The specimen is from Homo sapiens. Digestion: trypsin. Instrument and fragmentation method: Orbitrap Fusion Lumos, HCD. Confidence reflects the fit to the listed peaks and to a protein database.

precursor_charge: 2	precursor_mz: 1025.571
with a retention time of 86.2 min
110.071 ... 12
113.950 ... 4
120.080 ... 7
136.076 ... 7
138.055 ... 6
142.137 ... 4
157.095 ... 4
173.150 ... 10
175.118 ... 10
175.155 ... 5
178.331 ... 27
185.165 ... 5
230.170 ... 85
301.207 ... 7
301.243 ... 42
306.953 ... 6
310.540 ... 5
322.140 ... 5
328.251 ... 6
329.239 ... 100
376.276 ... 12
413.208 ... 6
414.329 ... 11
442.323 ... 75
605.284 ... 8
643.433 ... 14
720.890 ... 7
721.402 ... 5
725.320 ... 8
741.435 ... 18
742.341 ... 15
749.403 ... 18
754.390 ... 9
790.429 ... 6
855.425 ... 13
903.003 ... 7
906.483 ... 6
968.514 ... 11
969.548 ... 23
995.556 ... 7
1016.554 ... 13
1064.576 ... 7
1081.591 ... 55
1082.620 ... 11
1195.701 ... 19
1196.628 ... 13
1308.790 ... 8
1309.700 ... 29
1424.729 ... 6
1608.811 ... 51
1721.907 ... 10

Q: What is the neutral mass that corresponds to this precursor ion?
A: Using (m/z − 1.00728) × 2, the mass is 2049.127 Da.

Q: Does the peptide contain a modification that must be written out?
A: Yes, as follows: a TMT 6/10/11-plex tag on the N-terminus.

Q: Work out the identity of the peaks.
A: {"immonium H": 110.071, "y1": 175.118, "cleaved tag": 230.170, "a1": 301.243, "b1": 329.239, "a2": 414.329, "b2": 442.323, "y5": 605.284, "y6-NH3": 725.320, "b5": 741.435, "y6": 742.341, "y7": 855.425, "b14²⁺": 903.003, "y8": 968.514, "b7": 969.548, "prec-H2O²⁺": 1016.554, "y9-NH3": 1064.576, "y9": 1081.591, "b8": 1082.620, "b9": 1195.701, "y10": 1196.628, "b10": 1308.790, "y11": 1309.700, "y12": 1424.729, "y14": 1608.811, "y15": 1721.907}

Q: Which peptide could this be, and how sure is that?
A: {"[TMT6plex]-VLPSDLDLLLHMNNAR": "confident"}

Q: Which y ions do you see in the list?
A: y1, y5, y6, y7, y8, y9, y10, y11, y12, y14 and y15.

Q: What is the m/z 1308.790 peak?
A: m/z 1308.790 is due to b10, that is, the first 10 residues (VLPSDLDLLL), charge 1+.